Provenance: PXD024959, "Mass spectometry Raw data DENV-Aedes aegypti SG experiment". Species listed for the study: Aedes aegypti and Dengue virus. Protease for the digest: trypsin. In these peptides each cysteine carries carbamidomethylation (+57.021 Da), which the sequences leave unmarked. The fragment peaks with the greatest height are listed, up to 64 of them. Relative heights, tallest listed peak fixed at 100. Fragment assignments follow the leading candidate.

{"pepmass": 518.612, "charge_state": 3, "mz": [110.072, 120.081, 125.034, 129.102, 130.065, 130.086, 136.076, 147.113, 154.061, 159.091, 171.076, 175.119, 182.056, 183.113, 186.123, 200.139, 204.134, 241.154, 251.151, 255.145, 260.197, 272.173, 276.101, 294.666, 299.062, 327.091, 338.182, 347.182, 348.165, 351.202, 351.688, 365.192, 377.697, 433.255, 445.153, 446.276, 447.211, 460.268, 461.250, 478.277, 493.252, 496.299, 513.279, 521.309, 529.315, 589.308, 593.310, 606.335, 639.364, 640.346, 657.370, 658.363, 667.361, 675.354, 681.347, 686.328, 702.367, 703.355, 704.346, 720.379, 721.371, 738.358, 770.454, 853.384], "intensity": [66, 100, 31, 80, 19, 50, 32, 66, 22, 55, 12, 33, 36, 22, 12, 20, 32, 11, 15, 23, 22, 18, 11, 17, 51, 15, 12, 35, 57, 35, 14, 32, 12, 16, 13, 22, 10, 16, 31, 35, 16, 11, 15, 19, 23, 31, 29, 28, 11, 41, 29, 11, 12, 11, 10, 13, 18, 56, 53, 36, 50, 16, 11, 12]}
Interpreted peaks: 110.072 immonium H, 129.102 y1-H2O, 130.086 y1-NH3, 147.113 y1, 159.091 immonium W, 200.139 a2, 251.151 internal-HL, 260.197 y2, 276.101 internal-QM[+15.9949], 294.666 b5-H2O 2+, 347.182 b3-H2O, 348.165 b3-NH3, 351.688 b6-H2O 2+, 365.192 b3, 446.276 y3, 460.268 b4-H2O, 461.250 b4-NH3, 478.277 b4, 493.252 internal-HLQN, 529.315 y4-CH4SO, 589.308 b5-NH3, 593.310 y4, 606.335 b5, 657.370 y5-CH4SO, 702.367 b6-H2O, 703.355 b6-NH3, 704.346 y5-NH3, 720.379 b6, 721.371 y5, 770.454 y6-CH4SO
ID: QVHLQNIQM[+15.9949]WIK, probability 99%
PTMs: oxidation on M9; Bonds covered: 9 of 11; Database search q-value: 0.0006; From protein: Lysosomal Pro-X carboxypeptidase (5579822, Q179R9); Order not shown by the fragments: Q1-H3